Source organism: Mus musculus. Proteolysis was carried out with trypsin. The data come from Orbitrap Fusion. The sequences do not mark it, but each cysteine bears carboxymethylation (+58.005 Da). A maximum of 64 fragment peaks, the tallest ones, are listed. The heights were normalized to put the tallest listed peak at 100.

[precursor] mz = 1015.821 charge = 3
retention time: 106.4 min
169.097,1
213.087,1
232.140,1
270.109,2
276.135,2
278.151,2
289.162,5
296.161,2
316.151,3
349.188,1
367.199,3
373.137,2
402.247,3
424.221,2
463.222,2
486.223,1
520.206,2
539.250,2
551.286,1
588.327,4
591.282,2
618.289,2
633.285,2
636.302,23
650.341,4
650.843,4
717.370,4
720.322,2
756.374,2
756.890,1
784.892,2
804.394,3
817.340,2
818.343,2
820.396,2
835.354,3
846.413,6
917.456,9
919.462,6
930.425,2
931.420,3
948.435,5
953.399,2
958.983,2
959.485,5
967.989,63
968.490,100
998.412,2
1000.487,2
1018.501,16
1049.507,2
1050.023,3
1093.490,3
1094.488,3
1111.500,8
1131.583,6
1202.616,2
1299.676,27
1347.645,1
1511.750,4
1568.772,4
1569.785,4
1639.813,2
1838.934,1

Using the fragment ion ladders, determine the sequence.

The precursor sits at m/z 1015.821 with charge 3+, so the neutral mass is 3044.441 Da.

y ladder from the C-terminus, baseline water + proton = 19.018:
y2 232.140: +213.122 = a gap (could be G + R, or N + V, in either order)
y3 289.162: +57.022 = G
y4 402.247: +113.085 = L/I
y5 588.327: +186.080 = W
y6 717.370: +129.043 = E
y7 846.413: +129.043 = E
y8 917.456: +71.043 = A
y9 1018.501: +101.045 = T
y10 1131.583: +113.082 = L/I
y11 1202.616: +71.033 = A
y12 1299.676: +97.060 = P
y14 1511.750: +212.074 = a gap (could be D + P, in either order)
y15 1568.772: +57.022 = G
y16 1639.813: +71.041 = A
From the last y ion to the whole peptide (MH+): 1405.64 = an unread stretch

The b series goes from the N-terminus, and its starting value is a proton (1.007):
b 316.151: +315.144 = an unread stretch
b 463.222: +147.071 = F
b 591.282: +128.060 = Q
b 720.322: +129.040 = E
b 835.354: +115.032 = D
b 948.435: +113.081 = L/I
b 1111.500: +163.065 = Y

b 1111.500 plus y 1639.813 differs from the neutral mass plus two protons by 295.14 = an unread stretch

These steps get as far as [315.144 Da]FQEDLY[295.14 Da]AG[212.074 Da]PALTAEEWLG[213.122 Da], leaving the gaps open. Each L may be isoleucine.

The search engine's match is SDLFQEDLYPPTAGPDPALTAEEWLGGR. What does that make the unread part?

315.144 = SDL (calculated 315.143)
295.14 = PPT (calculated 295.153)
212.074 = PD (calculated 212.080)
213.122 = GR (calculated 213.123)
Total: 3044.440 Da calculated, 3044.441 Da from the precursor.

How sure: almost certain, 99%
Peak labels: 169.097 PA internal, 213.087 PD internal, 232.140 y2, 270.109 GPD internal, 276.135 FQ internal, 278.151 PPT-18 internal, 289.162 y3, 296.161 PPT internal, 316.151 b3, 367.199 PPTA internal, 373.137 QED internal, 402.247 y4, 424.221 PPTAG internal, 463.222 b4, 486.223 QEDL internal, 520.206 FQED internal, 539.250 PTAGPD internal, 588.327 y5, 591.282 b5, 650.341 y12^2, 650.843 y12^2 iso1, 717.370 y6, 720.322 b6, 756.374 y14^2, 784.892 y15^2, 817.340 b7-18, 835.354 b7, 846.413 y7, 917.456 y8, 919.462 y18^2, 930.425 b8-18, 931.420 b8-18 iso1, 948.435 b8, 958.983 y19-18^2, 959.485 y19-17^2, 967.989 y19^2, 968.490 y19^2 iso1, 1000.487 y9-18, 1018.501 y9, 1093.490 b9-18, 1094.488 b9-18 iso1, 1111.500 b9, 1131.583 y10, 1202.616 y11, 1299.676 y12, 1511.750 y14, 1568.772 y15, 1569.785 y15 iso1, 1639.813 y16